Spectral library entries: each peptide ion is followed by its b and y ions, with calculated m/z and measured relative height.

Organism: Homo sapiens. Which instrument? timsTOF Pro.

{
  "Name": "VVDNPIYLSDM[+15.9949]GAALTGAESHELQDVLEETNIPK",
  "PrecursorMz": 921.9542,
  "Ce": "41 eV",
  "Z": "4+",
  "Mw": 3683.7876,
  "mz": [244.1656, 314.1711, 357.2496, 428.2140, 471.2926, 472.2584, 521.7926, 525.2667, 572.3402, 579.3061, 638.3508, 701.3828, 801.4141, 830.4254, 832.9282, 876.4442, 914.4982, 943.5095, 976.4840, 1001.5302, 1004.9948, 1042.5779, 1055.5186, 1112.0605, 1116.5571, 1147.5791, 1157.6049, 1183.0978, 1200.5730, 1211.6084, 1263.5925, 1264.6023, 1285.6635, 1322.1157, 1342.6396, 1371.6500, 1386.1556, 1462.6882, 1524.2294, 1575.7723],
  "h": [95, 29, 24, 45, 24, 49, 54, 39, 36, 19, 47, 92, 44, 100, 61, 33, 49, 99, 61, 39, 45, 33, 60, 61, 48, 33, 17, 36, 24, 27, 36, 16, 60, 45, 45, 42, 9, 35, 23, 8],
  "label": ["y2", "b3", "y3", "b4", "y4", "y8 2+", "y9 2+", "b5", "y5", "y10 2+", "b6", "y6", "b7", "y7", "y14 2+", "y15 2+", "b8", "y8", "y17 2+", "b9", "y18 2+", "y9", "y19 2+", "y20 2+", "b10", "y21 2+", "y10", "y22 2+", "b23 2+", "y23 2+", "b11", "b24 2+", "y11", "b25 2+", "y25 2+", "b26 2+", "y26 2+", "b14", "y28 2+", "b15"]
}

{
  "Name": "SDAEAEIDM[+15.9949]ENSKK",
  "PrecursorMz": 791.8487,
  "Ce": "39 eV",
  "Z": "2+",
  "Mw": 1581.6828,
  "mz": [274.1034, 403.1460, 474.1831, 476.2827, 603.2256, 605.3253, 716.3098, 752.3607, 831.3367, 867.3876, 980.4717, 1109.5143, 1180.5514],
  "h": [80, 97, 48, 100, 68, 100, 67, 30, 67, 51, 35, 36, 81],
  "label": ["b3", "b4", "b5", "y4", "b6", "y5", "b7", "y6", "b8", "y7", "y8", "y9", "y10"]
}

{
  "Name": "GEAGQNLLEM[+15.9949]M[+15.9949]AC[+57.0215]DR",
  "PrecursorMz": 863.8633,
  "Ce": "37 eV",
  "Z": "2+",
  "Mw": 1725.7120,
  "mz": [290.1459, 450.1765, 670.3155, 783.3995, 815.2845, 944.3270, 1057.4111, 1170.4952],
  "h": [83, 100, 43, 83, 69, 40, 95, 68],
  "label": ["y2", "y3", "b7", "b8", "y6", "y7", "y8", "y9"]
}

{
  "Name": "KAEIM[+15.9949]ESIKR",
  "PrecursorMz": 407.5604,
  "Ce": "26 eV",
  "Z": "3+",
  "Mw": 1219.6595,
  "mz": [252.1686, 303.2139, 329.1819, 390.2076, 416.2980, 442.2660, 503.3300, 511.2710, 546.7896, 589.3014, 632.3726, 779.4080, 892.4921, 1021.5347],
  "h": [49, 29, 28, 38, 41, 47, 100, 34, 32, 25, 69, 16, 19, 18],
  "label": ["y4 2+", "y2", "b3", "y6 2+", "y3", "b4", "y4", "y8 2+", "y9 2+", "b5", "y5", "y6", "y7", "y8"]
}

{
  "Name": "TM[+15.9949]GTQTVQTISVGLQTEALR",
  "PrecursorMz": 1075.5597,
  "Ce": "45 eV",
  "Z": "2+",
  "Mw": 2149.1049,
  "mz": [249.0904, 288.2030, 359.2401, 407.1595, 488.2827, 535.2181, 589.3304, 636.2657, 717.3890, 735.3342, 830.4730, 863.3928, 887.4945, 964.4404, 986.5629, 1073.5950, 1077.5245, 1164.5565, 1186.6790, 1263.6249, 1287.7267, 1320.6464, 1415.7853, 1433.7305],
  "h": [76, 29, 56, 47, 30, 47, 62, 48, 65, 52, 27, 79, 68, 85, 49, 100, 57, 12, 35, 45, 44, 26, 10, 39],
  "label": ["b2", "y2", "y3", "b4", "y4", "b5", "y5", "b6", "y6", "b7", "y7", "b8", "y8", "b9", "y9", "y10", "b10", "b11", "y11", "b12", "y12", "b13", "y13", "b14"]
}

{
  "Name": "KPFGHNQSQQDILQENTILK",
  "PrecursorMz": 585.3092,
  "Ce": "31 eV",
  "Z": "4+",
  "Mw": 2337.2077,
  "mz": [260.1969, 341.1770, 373.2234, 373.2809, 405.2063, 423.2400, 430.2449, 448.7223, 474.3286, 512.7516, 567.3038, 576.7809, 588.3715, 634.2944, 681.3467, 690.8364, 717.4141, 747.3784, 765.4121, 809.4053, 829.4414, 845.4727, 896.4373, 958.5568, 1071.6409, 1152.5544, 1267.5814],
  "h": [30, 30, 5, 33, 49, 43, 16, 53, 41, 92, 100, 21, 20, 86, 12, 83, 29, 27, 14, 10, 18, 58, 10, 34, 28, 27, 23],
  "label": ["y2", "b6 2+", "b3", "y3", "b7 2+", "y7 2+", "b4", "b8 2+", "y4", "b9 2+", "b5", "b10 2+", "y5", "b11 2+", "b6", "b12 2+", "y6", "b13 2+", "y13 2+", "b7", "y14 2+", "y7", "b8", "y8", "y9", "b10", "b11"]
}

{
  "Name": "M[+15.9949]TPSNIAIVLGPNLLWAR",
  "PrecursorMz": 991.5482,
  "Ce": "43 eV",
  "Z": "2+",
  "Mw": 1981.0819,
  "mz": [246.1561, 249.0904, 346.1431, 432.2354, 433.1751, 545.3195, 547.2181, 658.4035, 660.3021, 731.3392, 772.4464, 844.4233, 869.4992, 926.5207, 943.4918, 1039.6047, 1056.5758, 1113.5973, 1138.6731, 1210.6500, 1251.7572, 1322.7943, 1324.6930, 1435.8784, 1437.7770],
  "h": [10, 44, 17, 24, 27, 39, 29, 12, 98, 53, 23, 46, 100, 91, 41, 58, 14, 18, 38, 31, 37, 23, 18, 22, 4],
  "label": ["y2", "b2", "b3", "y3", "b4", "y4", "b5", "y5", "b6", "b7", "y6", "b8", "y7", "y8", "b9", "y9", "b10", "b11", "y10", "b12", "y11", "y12", "b13", "y13", "b14"]
}

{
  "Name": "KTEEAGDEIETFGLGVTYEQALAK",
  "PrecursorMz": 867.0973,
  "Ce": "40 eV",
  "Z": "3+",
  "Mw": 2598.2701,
  "mz": [331.2340, 359.1925, 366.1639, 402.2711, 430.6852, 462.2453, 488.2351, 511.7795, 530.3297, 551.7486, 559.2722, 596.8323, 602.2724, 616.2937, 659.3723, 675.8066, 704.3174, 731.3206, 749.4010, 760.8594, 789.3701, 822.4356, 838.9043, 860.3632, 889.4282, 923.4833, 973.4473, 1022.5517, 1035.4811, 1079.5731, 1102.4899, 1185.5710, 1192.6572, 1203.5376, 1249.6787, 1350.6060, 1407.6274, 1497.7948, 1577.7329],
  "h": [18, 11, 30, 35, 29, 36, 34, 20, 5, 32, 23, 23, 39, 13, 43, 27, 28, 23, 10, 26, 28, 38, 37, 26, 20, 100, 45, 23, 10, 47, 40, 13, 21, 26, 26, 32, 25, 18, 18],
  "label": ["y3", "b3", "b7 2+", "y4", "b8 2+", "y8 2+", "b4", "y9 2+", "y5", "b10 2+", "b5", "y11 2+", "b11 2+", "b6", "y6", "b12 2+", "b13 2+", "b7", "y14 2+", "b14 2+", "b15 2+", "y7", "b16 2+", "b8", "b17 2+", "y8", "b9", "y9", "b19 2+", "y10", "b10", "y22 2+", "y11", "b11", "y12", "b12", "b13", "y14", "b15"]
}

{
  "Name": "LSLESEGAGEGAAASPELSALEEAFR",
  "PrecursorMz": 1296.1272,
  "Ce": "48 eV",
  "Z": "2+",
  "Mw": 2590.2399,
  "mz": [322.1874, 522.2671, 530.2820, 651.3097, 659.3246, 716.3461, 764.3937, 787.3832, 835.4308, 922.4629, 973.4473, 1101.5059, 1164.5895, 1243.5801, 1261.6423, 1348.6743, 1490.7485, 1561.7856],
  "h": [75, 34, 100, 54, 90, 14, 17, 73, 58, 58, 59, 65, 15, 35, 96, 85, 30, 41],
  "label": ["y2", "y4", "b5", "y5", "b6", "b7", "y6", "b8", "y7", "y8", "b10", "b12", "y10", "b14", "y11", "y12", "y14", "y15"]
}

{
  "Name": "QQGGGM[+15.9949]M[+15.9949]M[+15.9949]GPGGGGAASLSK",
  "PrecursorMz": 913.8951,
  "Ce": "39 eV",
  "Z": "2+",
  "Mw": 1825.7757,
  "mz": [234.1448, 434.2609, 505.2980, 690.3781, 722.2596, 958.4952],
  "h": [100, 50, 42, 16, 51, 42],
  "label": ["y2", "y4", "y5", "y8", "b7", "y12"]
}